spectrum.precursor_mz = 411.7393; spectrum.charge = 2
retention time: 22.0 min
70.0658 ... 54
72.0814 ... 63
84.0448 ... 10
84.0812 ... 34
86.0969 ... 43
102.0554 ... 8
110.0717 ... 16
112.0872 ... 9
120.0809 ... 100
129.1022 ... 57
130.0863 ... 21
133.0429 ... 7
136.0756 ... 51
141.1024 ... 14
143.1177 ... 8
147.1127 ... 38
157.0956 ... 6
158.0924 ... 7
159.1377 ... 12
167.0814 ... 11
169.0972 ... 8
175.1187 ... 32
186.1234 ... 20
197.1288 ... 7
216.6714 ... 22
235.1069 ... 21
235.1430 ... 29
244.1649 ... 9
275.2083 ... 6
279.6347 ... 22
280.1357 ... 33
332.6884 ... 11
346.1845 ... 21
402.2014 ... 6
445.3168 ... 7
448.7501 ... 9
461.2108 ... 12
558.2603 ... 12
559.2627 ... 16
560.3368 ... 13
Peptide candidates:
1) VYDLGKK [98%]
Elemental formula: C38H63N9O11
Error: -0.8 ppm
Share of listed intensity explained: 41%
Bond coverage: 4 of 6
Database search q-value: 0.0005
From protein: Splicing factor 3B subunit 3 (Sf3b3, Q921M3)
Location: 969-975
Species: Mus musculus
Peak labels: Imm-V 72.08, Imm-K-NH3 84.08, Imm-L/I 86.10, y(1)-H2O+ 129.10, y(1)-NH3+ 130.09, Imm-Y 136.08, y(1)+ 147.11, a(2)+ 235.14, y(2)+ 275.21, y(4)+ 445.32, y(5)+ 560.34

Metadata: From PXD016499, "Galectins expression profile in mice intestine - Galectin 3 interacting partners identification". Derived from Mus musculus. Digestion enzyme: trypsin. Note that fragmentation was by HCD.